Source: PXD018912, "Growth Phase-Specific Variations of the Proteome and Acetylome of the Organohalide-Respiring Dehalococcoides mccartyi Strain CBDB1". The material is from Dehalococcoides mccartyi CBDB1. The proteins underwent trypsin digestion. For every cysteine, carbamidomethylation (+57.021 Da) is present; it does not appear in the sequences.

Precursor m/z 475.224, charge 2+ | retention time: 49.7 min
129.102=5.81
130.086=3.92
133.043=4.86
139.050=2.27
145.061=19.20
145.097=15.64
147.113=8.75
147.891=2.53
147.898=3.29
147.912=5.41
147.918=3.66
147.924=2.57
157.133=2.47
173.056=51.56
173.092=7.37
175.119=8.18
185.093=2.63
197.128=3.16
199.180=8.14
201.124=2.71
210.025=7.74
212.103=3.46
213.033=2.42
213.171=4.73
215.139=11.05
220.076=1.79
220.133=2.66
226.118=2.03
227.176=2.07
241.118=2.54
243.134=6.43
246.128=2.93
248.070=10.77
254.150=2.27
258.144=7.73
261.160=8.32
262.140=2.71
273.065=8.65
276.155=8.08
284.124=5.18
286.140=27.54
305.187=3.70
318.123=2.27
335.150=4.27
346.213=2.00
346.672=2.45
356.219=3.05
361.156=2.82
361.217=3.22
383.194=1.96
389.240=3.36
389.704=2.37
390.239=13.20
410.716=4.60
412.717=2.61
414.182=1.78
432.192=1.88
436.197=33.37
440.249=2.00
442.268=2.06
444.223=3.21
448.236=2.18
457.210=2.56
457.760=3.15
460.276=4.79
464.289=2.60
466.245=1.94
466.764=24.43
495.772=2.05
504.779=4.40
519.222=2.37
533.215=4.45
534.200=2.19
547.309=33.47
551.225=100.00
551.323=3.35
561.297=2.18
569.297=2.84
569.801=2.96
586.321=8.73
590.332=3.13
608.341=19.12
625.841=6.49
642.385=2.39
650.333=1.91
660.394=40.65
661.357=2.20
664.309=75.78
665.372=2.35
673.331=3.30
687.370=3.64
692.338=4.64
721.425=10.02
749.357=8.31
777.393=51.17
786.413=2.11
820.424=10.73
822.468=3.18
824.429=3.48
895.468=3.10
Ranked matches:
- (carb)-ELIDTCR - good, 90%
Modified residues: carbamylation on the N-terminus | Formula: C37H64N12O15S | Bond coverage: 6 of 6 | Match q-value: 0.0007 | Protein: Phospho-2-dehydro-3-deoxyheptonate aldolase (aroF, A0A916NUH4) | Organism: Dehalococcoides mccartyi | Stretches of unproven order: none
Peak annotations: [(175.119, "y1"), (335.150, "y2"), (436.197, "y3"), (551.225, "y4"), (664.309, "y5"), (777.393, "y6"), (173.056, "b1"), (286.140, "b2"), (318.123, "y2-NH3"), (533.215, "y4-H2O"), (534.200, "y4-NH3"), (145.061, "a1"), (258.144, "a2"), (199.180, "int LI-CO"), (227.176, "int LI"), (133.043, "immonium C(cam)")]